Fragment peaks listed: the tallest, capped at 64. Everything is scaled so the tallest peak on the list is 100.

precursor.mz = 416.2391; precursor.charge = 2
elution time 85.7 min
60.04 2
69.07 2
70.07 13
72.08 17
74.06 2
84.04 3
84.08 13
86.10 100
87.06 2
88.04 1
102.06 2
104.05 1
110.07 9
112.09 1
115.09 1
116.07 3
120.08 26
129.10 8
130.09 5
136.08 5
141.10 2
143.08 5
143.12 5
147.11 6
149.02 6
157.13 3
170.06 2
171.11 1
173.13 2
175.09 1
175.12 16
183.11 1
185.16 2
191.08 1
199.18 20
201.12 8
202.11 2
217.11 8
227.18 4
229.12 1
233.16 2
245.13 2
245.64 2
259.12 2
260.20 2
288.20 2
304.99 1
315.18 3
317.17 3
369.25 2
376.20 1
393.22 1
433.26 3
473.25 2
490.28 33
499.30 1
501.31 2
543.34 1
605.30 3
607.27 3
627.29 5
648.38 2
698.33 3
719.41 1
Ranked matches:
1) LLDPFAR (more likely than not, 65%)
2) IIDPFAR (less likely, 25%)
Annotated peaks, assuming the first: imm. P (70.07), imm. L/I (86.10), imm. D (88.04), imm. R-NH3 (112.09), imm. F (120.08), y1 (175.12), a2 (199.18), internal-LD-CO (201.12), b2 (227.18), internal-LD (229.12), internal-PF (245.13), y4 2+ (245.64), y3-NH3 (376.20), y3 (393.22), y4-NH3 (473.25), y4 (490.28), y5 (605.30)

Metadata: The material is from Schistosoma mansoni. The sample: material: male posterior third (back end); time: adult, 45 days after mouse infection; sex: male. Digestion: trypsin.